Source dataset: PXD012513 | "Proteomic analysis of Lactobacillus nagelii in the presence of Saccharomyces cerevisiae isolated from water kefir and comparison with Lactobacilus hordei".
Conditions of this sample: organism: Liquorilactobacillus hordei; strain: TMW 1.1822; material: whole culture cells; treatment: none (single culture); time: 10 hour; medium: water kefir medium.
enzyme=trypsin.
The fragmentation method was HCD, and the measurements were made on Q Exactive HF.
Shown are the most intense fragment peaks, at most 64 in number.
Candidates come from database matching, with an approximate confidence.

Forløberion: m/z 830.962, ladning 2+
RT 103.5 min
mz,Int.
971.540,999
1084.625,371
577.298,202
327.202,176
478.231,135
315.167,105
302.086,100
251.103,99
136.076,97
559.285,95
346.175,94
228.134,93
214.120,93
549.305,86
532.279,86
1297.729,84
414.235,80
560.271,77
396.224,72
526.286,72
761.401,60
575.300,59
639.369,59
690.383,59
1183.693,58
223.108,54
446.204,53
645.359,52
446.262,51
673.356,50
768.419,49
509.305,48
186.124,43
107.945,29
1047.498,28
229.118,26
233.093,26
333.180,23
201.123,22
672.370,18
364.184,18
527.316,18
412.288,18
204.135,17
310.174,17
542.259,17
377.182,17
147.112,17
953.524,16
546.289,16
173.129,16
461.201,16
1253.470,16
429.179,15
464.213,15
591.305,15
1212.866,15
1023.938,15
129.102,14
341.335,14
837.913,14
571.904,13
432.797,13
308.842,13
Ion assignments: 147.11: y1 +K, 204.14: y2 +G, 333.18: y3 +E, 446.26: y4 +I, 575.30: y5 +E, 761.40: y7 +SV, 971.54: y9 +PL, 1084.63: y10 +I, 1183.69: y11 +V, 1297.73: y12 +N, 251.10: b2 +YS, 364.18: b3 +I, 478.23: b4 +N, 577.30: b5 +V, 690.38: b6 +I, 129.10: y1-H2O, 186.12: y2-H2O, 315.17: y3-H2O, 953.52: y9-H2O, 233.09: b2-H2O, 346.18: b3-H2O, 461.20: b4-NH3, 559.29: b5-H2O, 560.27: b5-NH3, 672.37: b6-H2O, 673.36: b6-NH3, 223.11: a2, 549.31: a5, 173.13: int SI-CO, 201.12: int SI, 214.12: int NV, 228.13: int IN, 229.12: int VE, 327.20: int INV, 414.24: int SINV, 526.29: int PLSVE, 639.37: int PLSVEI, 136.08: immonium Y
Peptide call: YSINVIPLSVEIEGK (secure, 99%)
PTMs: none; Chemical formula: C76H125N17O24; Monoisotopic mass: 1659.9083 Da; Intensity explained: 83%; Cleavages seen: 11 of 14; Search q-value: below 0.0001; Source protein: Fatty acid-binding protein DegV (BSQ49_00415, A0A3S6QRF8); Protein's organism: Liquorilactobacillus hordei; Order taken from the database: Y1-S2, P7-L8, S9-V10